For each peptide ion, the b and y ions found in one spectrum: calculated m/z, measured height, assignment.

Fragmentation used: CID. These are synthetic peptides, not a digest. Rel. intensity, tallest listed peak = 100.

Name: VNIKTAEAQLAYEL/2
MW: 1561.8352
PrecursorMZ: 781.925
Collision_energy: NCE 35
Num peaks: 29
261.145 5 y2
327.203 4 b3
424.208 17 y3
455.298 4 b4
478.264 6 b9^2
495.245 10 y4
534.806 14 b10^2
556.345 6 b5
570.325 32 b11^2
608.329 21 y5
618.827 4 y11^2
627.382 11 b6
651.856 23 b12^2
675.369 13 y12^2
716.378 100 b13^2
732.391 5 y13^2
736.388 23 y6
756.425 29 b7
807.425 13 y7
827.462 26 b8
936.467 7 y8
955.521 41 b9
1007.504 4 y9
1068.605 40 b10
1108.552 8 y10
1139.642 68 b11
1236.647 5 y11
1302.705 43 b12
1349.731 3 y12

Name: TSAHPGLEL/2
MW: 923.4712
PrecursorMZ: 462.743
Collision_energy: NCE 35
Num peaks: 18
132.102 3 y1
189.087 13 b2
247.622 1 b5^2
260.124 1 b3
261.145 7 y2
333.184 4 y6^2
368.703 7 y7^2
374.229 4 y3
397.183 100 b4
412.219 3 y8^2
431.250 24 y4
528.303 35 y5
551.257 3 b6
664.341 35 b7
665.362 16 y6
736.399 42 y7
793.384 52 b8
823.431 6 y8

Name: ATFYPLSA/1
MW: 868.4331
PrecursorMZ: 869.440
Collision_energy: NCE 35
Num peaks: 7
387.224 100 y4
483.224 7 b4
550.287 26 y5
580.277 6 b5
693.361 39 b6
697.356 13 y6
780.393 52 b7

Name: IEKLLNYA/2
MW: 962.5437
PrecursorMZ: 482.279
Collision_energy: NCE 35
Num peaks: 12
243.134 36 b2
253.118 27 y2
361.216 2 y6^2
367.161 35 y3
371.229 6 b3
437.755 75 b7^2
593.329 11 y5
597.397 59 b5
711.440 30 b6
721.424 100 y6
850.467 17 y7
874.503 5 b7

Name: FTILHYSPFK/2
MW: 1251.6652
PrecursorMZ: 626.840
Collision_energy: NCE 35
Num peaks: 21
249.123 7 b2
294.181 4 y2
362.207 8 b3
389.698 16 y6^2
391.234 22 y3
446.240 13 y7^2
475.292 6 b4
478.266 33 y4
480.253 2 b8^2
502.782 48 y8^2
553.306 24 y9^2
612.350 25 b5
641.329 48 y5
775.414 25 b6
778.388 100 y6
862.446 24 b7
891.472 64 y7
959.499 3 b8
1004.556 26 y8
1105.604 2 y9
1106.567 20 b9

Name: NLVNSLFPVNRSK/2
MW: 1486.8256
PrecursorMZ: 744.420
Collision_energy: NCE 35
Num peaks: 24
228.134 3 b2
327.203 10 b3
390.246 2 y3
424.243 2 y7^2
441.246 2 b4
504.289 8 y4
524.301 3 y9^2
528.278 4 b5
581.322 7 y10^2
603.357 2 y5
627.851 2 b11^2
630.857 19 y11^2
641.362 7 b6
671.367 4 b12^2
687.399 6 y12^2
700.410 100 y6
788.430 7 b7
847.478 59 y7
960.562 14 y8
1047.595 17 y9
1161.637 30 y10
1254.695 2 b11
1260.706 7 y11
1341.727 2 b12

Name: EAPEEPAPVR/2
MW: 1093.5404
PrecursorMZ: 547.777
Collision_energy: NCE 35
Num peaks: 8
371.240 8 y3
442.277 1 y4
447.738 100 y8^2
539.330 47 y5
556.225 3 b5
668.373 6 y6
797.415 1 y7
894.468 5 y8

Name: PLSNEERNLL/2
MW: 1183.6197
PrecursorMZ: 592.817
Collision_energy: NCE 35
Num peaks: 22
211.144 12 b2
245.186 2 y2
298.176 5 b3
359.229 4 y3
412.219 2 b4
413.706 7 b7^2
444.233 4 y7^2
470.728 63 b8^2
487.749 4 y8^2
515.330 13 y4
527.270 100 b9^2
541.262 15 b5
544.291 4 y9^2
644.373 22 y5
670.304 5 b6
773.415 10 y6
826.405 9 b7
887.458 15 y7
940.448 11 b8
974.490 79 y8
1053.532 5 b9
1087.574 6 y9